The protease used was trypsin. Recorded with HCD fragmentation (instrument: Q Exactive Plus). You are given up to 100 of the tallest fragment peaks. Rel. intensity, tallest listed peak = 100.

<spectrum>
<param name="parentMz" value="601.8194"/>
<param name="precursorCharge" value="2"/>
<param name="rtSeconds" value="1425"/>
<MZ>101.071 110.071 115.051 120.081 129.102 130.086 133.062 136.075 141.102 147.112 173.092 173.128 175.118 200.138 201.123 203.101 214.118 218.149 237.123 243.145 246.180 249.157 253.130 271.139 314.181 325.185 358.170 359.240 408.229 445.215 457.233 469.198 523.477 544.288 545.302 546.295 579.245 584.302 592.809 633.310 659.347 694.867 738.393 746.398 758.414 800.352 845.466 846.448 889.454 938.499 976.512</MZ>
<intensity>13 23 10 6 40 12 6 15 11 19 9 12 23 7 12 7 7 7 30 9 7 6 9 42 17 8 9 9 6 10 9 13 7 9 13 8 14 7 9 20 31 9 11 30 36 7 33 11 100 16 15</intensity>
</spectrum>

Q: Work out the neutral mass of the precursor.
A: Applying (m/z − 1.00728) × 2 yields 1201.624 Da.

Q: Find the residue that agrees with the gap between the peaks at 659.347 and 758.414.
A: The distance between the peaks is 99.067, which fits the residue mass of valine (V), 99.068.

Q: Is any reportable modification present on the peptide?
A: Yes. To be listed: a diglycine remnant of ubiquitin on K2.

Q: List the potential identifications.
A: AK[+114.0429]MVNADLAR
Posterior probability: 0.99

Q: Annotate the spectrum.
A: {"y1": 175.12, "b2": 314.18, "y3": 359.24, "b4": 544.29, "y5": 545.30, "prec-H2O^2": 592.81, "y6": 659.35, "y7": 758.41, "y8": 889.45}

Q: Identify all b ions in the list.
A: b2 and b4.

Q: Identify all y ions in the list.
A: y1, y3, y5, y6, y7 and y8.